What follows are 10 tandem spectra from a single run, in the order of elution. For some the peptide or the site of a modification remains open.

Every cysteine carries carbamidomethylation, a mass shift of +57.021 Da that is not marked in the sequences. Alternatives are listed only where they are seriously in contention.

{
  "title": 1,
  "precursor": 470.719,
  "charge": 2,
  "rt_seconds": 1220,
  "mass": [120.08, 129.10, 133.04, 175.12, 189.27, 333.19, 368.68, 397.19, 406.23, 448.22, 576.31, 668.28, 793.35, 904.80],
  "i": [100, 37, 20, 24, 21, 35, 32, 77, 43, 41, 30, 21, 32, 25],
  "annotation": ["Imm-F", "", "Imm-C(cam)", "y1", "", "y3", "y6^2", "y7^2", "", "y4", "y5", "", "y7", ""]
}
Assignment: FGCKDSAR (0.99)
Order not fixed by the main ion series: S6-A7

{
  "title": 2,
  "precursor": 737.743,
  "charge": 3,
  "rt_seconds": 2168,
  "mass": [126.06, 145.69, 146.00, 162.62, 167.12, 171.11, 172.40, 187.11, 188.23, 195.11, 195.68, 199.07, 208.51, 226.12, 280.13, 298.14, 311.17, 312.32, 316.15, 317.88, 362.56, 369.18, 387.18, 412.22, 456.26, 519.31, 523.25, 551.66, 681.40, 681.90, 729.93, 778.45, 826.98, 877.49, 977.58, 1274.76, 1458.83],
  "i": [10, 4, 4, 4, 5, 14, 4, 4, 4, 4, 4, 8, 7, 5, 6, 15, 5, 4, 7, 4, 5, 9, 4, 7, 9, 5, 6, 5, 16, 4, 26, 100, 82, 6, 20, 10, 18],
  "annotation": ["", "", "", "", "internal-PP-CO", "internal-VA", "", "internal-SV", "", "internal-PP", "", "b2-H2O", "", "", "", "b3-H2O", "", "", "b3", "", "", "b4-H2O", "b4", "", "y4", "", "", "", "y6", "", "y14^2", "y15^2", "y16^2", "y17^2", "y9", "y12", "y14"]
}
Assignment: ESVAATPPPSPSLPAKPKPPSR (0.90)
Order not fixed by the main ion series: E1-V3, P9-S10, P11-L13, P14-K16, P17-K18, P19-R22

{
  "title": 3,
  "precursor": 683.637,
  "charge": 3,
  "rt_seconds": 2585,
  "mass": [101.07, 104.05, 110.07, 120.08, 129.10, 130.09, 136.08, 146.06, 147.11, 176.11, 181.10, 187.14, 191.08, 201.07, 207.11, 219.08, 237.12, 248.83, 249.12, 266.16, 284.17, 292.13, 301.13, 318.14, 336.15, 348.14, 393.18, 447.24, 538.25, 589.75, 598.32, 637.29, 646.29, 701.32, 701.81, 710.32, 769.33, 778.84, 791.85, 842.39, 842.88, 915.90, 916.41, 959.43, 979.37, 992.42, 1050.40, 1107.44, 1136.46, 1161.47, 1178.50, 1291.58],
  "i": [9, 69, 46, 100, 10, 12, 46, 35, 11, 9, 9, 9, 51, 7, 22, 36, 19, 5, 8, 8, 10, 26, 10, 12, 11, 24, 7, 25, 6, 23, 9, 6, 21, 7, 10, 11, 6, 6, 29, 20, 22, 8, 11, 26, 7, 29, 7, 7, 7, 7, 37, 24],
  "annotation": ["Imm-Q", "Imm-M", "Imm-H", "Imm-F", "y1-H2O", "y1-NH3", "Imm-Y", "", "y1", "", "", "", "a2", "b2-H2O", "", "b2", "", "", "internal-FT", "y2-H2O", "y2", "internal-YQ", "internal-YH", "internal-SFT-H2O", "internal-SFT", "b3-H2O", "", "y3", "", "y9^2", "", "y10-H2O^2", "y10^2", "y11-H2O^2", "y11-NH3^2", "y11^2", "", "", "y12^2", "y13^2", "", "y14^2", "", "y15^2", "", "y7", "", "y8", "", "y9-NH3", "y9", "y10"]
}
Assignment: MSFTYQIADCNRDYHK (0.99)
Order not fixed by the main ion series: C10-D13

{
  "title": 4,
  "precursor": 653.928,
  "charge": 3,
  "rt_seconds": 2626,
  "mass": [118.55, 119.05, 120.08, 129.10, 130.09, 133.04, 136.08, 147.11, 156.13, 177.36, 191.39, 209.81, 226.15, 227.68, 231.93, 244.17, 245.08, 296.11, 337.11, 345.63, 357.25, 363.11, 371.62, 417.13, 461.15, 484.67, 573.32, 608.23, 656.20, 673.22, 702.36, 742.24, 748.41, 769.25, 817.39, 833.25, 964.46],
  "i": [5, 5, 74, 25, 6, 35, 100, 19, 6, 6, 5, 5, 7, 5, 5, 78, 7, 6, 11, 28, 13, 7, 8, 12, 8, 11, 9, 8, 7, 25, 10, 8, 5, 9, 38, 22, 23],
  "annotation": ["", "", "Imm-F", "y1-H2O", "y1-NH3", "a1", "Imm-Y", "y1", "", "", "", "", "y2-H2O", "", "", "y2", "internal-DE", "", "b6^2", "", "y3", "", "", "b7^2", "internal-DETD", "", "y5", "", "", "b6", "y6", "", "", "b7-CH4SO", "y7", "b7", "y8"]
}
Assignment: CM[Oxidation]HGGNCYFDETDLPK (0.99)
Order not fixed by the main ion series: C1-N6, T12-D13

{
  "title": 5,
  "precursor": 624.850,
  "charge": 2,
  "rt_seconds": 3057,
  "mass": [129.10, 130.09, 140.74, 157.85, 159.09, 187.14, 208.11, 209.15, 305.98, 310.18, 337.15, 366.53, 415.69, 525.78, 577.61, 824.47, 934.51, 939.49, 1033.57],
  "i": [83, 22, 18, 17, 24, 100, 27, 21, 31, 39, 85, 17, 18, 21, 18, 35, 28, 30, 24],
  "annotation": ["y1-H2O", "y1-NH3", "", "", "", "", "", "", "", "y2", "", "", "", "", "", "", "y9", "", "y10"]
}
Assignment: KSVPASNAIAYK (0.90)
Order not fixed by the main ion series: K1-S2, P4-A10, Y11-K12

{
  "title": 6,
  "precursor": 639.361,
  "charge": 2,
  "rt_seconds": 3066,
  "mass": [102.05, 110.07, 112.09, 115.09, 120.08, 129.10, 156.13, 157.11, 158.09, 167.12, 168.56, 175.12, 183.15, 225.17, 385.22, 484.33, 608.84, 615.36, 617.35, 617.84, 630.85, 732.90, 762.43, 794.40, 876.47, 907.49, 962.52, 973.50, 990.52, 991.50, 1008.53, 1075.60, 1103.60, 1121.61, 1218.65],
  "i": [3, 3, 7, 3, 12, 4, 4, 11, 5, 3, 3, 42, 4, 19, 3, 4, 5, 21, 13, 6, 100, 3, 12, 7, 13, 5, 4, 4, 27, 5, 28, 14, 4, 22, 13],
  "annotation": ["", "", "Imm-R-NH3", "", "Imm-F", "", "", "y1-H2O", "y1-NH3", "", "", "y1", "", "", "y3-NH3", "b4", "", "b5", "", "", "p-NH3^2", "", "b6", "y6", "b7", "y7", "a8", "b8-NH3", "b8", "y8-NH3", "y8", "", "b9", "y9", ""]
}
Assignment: RITLMFNNLR (0.99)
Order not fixed by the main ion series: none

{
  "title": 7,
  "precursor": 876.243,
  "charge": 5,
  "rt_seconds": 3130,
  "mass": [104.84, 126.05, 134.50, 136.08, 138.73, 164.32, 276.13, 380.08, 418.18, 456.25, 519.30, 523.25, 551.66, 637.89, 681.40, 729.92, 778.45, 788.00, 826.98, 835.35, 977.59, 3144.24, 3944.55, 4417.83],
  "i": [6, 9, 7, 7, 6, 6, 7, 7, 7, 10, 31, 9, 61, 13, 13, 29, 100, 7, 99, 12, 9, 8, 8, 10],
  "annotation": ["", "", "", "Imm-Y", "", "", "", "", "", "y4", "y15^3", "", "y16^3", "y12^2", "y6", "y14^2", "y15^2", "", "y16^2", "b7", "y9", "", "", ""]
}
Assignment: QTTNFENPIYAQMENEQKESVAATPPPSPSLPAKPKPPSR (0.60)

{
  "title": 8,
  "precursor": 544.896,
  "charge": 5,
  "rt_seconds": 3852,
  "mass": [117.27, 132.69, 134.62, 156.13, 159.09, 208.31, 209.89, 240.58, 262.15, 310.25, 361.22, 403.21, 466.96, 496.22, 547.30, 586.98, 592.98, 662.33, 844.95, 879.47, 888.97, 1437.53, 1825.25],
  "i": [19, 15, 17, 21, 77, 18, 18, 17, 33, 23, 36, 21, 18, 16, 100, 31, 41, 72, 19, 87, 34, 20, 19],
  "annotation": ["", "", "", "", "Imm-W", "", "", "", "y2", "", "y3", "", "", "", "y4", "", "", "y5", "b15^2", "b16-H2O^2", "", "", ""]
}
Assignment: TNKETIINHRLPAAESLAVDWVSR (0.60)

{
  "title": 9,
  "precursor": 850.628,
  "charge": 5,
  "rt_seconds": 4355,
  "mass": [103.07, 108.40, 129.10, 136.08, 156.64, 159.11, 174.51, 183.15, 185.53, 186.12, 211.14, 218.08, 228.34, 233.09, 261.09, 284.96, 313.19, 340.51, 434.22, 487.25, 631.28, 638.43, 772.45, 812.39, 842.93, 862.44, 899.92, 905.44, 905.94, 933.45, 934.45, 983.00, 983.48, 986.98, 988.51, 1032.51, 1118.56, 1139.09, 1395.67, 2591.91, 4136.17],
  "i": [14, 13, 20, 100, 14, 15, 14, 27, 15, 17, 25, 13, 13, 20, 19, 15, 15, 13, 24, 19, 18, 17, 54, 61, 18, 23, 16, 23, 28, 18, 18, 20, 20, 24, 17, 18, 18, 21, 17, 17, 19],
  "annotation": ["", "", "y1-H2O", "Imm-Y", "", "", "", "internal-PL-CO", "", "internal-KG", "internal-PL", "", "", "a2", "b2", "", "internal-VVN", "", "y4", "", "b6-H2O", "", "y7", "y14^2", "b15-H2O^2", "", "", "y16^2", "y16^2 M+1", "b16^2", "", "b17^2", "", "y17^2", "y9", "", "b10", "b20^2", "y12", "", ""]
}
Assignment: METSTVLKDLKPETEYVVNVYSVVEDEYSEPLKGTEK (0.90)
Order not fixed by the main ion series: M1-E2, T3-L10, K11-Y16, V18-V20, S22-V23, V24-E25, D26-Y28, S29-E30, P31-K33, G34-K37

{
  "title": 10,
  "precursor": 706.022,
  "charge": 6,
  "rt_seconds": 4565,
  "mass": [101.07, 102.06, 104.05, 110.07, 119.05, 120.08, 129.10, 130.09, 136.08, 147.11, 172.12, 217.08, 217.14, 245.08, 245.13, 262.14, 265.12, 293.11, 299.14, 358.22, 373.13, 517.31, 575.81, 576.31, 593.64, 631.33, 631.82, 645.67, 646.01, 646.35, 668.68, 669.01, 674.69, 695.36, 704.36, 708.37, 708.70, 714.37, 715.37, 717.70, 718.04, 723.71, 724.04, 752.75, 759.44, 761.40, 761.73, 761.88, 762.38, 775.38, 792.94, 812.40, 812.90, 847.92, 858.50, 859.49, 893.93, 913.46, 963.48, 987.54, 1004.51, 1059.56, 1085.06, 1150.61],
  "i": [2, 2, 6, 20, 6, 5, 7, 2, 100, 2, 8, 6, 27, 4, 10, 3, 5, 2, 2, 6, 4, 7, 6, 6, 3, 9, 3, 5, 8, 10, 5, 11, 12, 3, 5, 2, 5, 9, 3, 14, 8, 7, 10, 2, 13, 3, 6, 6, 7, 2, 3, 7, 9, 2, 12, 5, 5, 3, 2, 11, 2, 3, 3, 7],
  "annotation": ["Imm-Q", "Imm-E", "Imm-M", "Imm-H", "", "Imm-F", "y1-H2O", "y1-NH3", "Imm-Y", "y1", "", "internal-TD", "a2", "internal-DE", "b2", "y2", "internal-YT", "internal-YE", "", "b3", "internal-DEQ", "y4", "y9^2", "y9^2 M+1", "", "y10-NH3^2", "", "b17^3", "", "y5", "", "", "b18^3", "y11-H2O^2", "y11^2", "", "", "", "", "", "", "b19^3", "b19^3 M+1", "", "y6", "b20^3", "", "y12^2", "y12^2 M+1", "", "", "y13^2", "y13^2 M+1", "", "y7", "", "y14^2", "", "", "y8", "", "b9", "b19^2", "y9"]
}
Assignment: MILVHQLSHPWGIAVHDSFLYYTDEQYEVIERVDK (0.99)
Order not fixed by the main ion series: M1-I2, V4-H9, P10-D17, E25-Q26, R32-V33

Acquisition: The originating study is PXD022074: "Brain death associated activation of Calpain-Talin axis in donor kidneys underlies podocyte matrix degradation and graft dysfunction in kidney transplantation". Sample from Homo sapiens. Conditions of this sample: run type: fraction series; material: kidney cortex biopsy, pooled; fraction: gel slice 01. The protein sample was treated with trypsin for digestion. The instrument used was Q Exactive HF.